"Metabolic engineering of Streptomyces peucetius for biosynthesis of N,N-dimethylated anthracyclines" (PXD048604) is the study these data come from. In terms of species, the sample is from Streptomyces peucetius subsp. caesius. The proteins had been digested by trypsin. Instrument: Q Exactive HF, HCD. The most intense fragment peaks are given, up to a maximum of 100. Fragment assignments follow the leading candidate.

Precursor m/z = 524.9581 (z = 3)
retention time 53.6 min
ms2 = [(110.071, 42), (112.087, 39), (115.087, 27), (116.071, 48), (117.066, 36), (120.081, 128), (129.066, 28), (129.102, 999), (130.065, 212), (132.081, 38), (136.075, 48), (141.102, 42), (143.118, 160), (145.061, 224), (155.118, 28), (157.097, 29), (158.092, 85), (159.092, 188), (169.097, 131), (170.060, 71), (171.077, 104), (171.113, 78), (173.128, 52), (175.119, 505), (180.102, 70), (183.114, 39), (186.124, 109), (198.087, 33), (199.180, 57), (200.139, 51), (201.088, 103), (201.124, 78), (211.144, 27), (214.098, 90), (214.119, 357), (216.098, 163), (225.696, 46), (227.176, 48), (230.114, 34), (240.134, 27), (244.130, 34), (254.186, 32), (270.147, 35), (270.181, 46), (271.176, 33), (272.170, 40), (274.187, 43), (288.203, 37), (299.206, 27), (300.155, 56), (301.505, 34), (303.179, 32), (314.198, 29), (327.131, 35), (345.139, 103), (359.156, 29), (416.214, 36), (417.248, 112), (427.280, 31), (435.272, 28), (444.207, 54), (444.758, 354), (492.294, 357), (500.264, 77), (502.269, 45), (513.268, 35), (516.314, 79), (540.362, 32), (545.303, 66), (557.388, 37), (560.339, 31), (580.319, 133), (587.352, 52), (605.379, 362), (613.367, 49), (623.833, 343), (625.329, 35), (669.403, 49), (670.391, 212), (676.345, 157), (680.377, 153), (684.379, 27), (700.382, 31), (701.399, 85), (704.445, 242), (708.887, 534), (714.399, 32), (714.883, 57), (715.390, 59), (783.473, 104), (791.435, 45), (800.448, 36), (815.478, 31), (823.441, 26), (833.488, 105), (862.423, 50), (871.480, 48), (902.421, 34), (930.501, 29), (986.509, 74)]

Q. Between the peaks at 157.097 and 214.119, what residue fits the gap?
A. Measured gap 57.022 versus residue mass 57.021: a match to glycine (G).

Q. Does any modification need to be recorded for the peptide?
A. Yes (carbamidomethylation on the N-terminus).

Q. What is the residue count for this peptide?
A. 14 residues.

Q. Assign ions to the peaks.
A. 175.119 [y1 +R]; 557.388 [y4 +LLR]; 444.758 [y7++ +AME]; 502.269 [y8++ +D]; 580.319 [y10++ +GV]; 623.833 [y11++ +S]; 680.377 [y12++ +I]; 708.887 [y13++ +G]; 157.097 [b1 +[Carbamidomethyl]-V]; 214.119 [b2 +G]; 158.092 [y1-NH3]; 314.198 [y2-NH3]; 427.280 [y3-NH3]; 540.362 [y4-NH3]; 669.403 [y5-NH3]; 800.448 [y6-NH3]; 871.480 [y7-NH3]; 986.509 [y8-NH3]; 129.102 [a1]; 186.124 [a2]; 299.206 [a3]; 117.066 [int(SG-CO)]; 143.118 [int(GI-CO)]; 145.061 [int(SG)]; 171.113 [int(GI)]; 173.128 [int(IS-CO)]; 183.114 [int(IS-H2O)]; 199.180 [int(LL-CO)]; 201.124 [int(IS)]; 227.176 [int(LL)]; 244.130 [int(SGV)]; 359.156 [int(SGVD)]; 112.087 [imm R-NH3]

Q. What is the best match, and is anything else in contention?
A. [Carbamidomethyl]-VGISGVDAMELLRR (prob. 0.85)